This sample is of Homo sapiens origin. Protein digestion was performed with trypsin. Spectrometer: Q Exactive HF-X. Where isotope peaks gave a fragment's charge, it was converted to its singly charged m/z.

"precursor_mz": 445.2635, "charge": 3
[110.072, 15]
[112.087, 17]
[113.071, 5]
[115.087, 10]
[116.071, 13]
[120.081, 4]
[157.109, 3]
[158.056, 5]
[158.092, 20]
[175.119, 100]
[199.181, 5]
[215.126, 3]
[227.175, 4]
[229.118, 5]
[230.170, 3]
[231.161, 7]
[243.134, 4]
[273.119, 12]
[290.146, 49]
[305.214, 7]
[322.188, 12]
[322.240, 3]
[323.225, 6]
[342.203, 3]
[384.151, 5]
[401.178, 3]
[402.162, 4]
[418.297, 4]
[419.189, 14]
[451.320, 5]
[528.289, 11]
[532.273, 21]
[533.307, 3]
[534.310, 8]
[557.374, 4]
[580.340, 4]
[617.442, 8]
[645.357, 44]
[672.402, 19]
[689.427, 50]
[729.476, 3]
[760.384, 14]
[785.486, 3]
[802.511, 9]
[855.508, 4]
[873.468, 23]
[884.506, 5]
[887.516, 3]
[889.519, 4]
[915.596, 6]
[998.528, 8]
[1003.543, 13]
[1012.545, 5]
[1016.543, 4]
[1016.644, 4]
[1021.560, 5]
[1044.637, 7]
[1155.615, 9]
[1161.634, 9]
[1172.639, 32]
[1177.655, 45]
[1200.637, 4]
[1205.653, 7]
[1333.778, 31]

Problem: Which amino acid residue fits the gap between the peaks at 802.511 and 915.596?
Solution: Between the peaks lies a gap of 113.085, matching leucine or isoleucine (L/I), for which the residue mass is 113.084.

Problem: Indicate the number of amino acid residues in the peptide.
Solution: Residue count: 8.

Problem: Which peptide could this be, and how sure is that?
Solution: [+304.2071]-RLDLLEDR (confidence 99%)

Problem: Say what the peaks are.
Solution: 175.119 = y1 | 689.427 = b3 | 290.146 = y2 | 645.357 = y5 | 1333.778 = parent | 873.468 = y7 | 532.273 = y4 | 158.092 = y1-NH3 | 672.402 = b3-NH3 | 112.087 = imm R-NH3 | 760.384 = y6 | 419.189 = y3 | 273.119 = y2-NH3 | 802.511 = b4 | 231.161 = b1++ | 1044.637 = b6 | 305.214 = cleaved tag | 915.596 = b5 | 229.118 = int(LD) | 199.181 = int(LL-CO) | 580.340 = b7++ | 557.374 = b2-NH3 | 243.134 = int(LE) | 1016.644 = a6 | 402.162 = y3-NH3 | 227.175 = int(LL) | 785.486 = b4-NH3 | 157.109 = y1-H2O | 342.203 = int(LDL) | 401.178 = y3-H2O

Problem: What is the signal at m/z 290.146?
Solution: The peak at m/z 290.146 comes from y2, that is, the last 2 residues (DR), charge 1+.